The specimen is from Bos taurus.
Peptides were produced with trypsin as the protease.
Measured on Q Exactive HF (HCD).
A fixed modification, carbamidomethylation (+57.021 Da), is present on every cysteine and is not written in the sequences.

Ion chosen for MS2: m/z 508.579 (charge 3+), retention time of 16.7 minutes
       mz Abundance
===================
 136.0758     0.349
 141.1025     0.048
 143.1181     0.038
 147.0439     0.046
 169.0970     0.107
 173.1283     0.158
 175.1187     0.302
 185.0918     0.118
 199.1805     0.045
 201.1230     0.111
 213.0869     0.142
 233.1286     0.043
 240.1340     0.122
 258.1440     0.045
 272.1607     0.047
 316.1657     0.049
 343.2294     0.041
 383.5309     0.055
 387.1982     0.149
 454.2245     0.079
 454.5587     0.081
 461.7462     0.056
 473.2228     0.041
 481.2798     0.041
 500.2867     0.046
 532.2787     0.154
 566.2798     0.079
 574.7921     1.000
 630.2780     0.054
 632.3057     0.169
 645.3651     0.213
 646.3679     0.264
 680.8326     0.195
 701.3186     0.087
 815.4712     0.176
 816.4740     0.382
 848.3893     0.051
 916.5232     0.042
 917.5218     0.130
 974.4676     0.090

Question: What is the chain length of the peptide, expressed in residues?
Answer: 12 residues.

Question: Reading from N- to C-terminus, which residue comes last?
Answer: R, that is, arginine.

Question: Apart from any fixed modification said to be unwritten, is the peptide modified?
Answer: Negative.

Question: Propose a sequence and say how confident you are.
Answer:
1) YPDPEREHLPDR (prob. 0.99)

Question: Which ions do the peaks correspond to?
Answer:
imm(Y): 136.08
y1: 175.12
PD-CO internal: 185.09
PD internal: 213.09
a2: 233.13
y9³⁺: 383.53
y3: 387.20
y11³⁺: 454.22
y11³⁺ isotope: 454.56
y7²⁺: 461.75
y4: 500.29
y9-NH3²⁺: 566.28
y9²⁺: 574.79
y10²⁺: 632.31
y11²⁺: 680.83
Probable co-eluting peptide: VTGIITQGAR/2 at m/z 508.30, with b2 201.12, b3 258.14, y6 645.37, y8 815.47, y9 916.52